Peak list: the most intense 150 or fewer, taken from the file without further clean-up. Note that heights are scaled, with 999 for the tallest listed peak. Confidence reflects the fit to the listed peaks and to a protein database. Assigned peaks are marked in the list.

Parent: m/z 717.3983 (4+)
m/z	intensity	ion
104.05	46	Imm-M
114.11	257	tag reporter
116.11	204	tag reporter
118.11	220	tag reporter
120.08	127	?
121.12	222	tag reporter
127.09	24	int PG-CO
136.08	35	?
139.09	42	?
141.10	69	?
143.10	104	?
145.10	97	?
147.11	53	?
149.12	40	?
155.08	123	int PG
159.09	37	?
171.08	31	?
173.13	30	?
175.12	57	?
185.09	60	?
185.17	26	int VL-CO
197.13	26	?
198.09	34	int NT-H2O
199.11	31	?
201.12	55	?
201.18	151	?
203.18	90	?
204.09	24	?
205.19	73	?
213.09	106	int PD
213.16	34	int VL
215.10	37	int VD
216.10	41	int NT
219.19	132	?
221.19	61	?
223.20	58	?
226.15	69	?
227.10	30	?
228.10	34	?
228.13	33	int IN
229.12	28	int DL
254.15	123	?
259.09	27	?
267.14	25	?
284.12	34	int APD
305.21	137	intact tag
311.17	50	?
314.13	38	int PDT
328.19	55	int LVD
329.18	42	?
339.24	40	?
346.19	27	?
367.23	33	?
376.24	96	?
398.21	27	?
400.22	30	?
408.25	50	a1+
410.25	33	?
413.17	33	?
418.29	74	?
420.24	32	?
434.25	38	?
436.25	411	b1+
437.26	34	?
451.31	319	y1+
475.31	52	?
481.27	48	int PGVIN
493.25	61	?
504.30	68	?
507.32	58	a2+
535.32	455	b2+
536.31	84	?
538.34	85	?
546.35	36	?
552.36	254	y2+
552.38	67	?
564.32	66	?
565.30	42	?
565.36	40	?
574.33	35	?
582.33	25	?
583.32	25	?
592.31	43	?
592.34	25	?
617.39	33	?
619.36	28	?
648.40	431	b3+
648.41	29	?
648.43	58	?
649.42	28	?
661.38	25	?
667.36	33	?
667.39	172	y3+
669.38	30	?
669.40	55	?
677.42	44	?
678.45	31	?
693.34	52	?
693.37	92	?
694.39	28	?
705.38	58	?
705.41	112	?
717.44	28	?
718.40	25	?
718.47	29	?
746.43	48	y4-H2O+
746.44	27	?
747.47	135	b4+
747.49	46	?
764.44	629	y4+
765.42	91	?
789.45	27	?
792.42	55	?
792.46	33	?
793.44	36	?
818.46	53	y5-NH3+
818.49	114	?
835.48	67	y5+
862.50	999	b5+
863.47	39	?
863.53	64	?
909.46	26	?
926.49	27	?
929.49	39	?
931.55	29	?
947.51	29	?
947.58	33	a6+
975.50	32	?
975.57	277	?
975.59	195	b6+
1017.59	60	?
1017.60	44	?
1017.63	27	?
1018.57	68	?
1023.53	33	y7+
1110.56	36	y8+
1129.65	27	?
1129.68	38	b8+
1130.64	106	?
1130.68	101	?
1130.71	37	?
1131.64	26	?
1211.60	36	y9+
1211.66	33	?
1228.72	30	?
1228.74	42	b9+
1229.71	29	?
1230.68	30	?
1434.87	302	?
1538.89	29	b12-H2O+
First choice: (+304.21)-MVLVDLPGVINTVTSGMAPDTK(+304.21) - 99%
Molecular formula: C112[13C]14H216N30[15N]2O38S2
Precursor error: -5.7 ppm
Share of listed intensity explained: 52%
Cleavages seen: 16 of 21
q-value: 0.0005
Source protein: Dynamin-like GTPase OPA1, mitochondrial (OPA1, A0ABI7ZJL2)
Location: 449-470
Precursor neutral mass: 2865.564 Da

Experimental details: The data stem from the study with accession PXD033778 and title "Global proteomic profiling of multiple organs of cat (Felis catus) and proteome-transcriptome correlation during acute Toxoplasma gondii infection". In terms of species, the sample is from Felis catus. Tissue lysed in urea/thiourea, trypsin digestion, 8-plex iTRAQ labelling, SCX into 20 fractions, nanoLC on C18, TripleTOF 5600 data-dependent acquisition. Sample details: time: 7 days post-infection. The enzyme used for digestion was trypsin. MS instrument: TripleTOF 5600.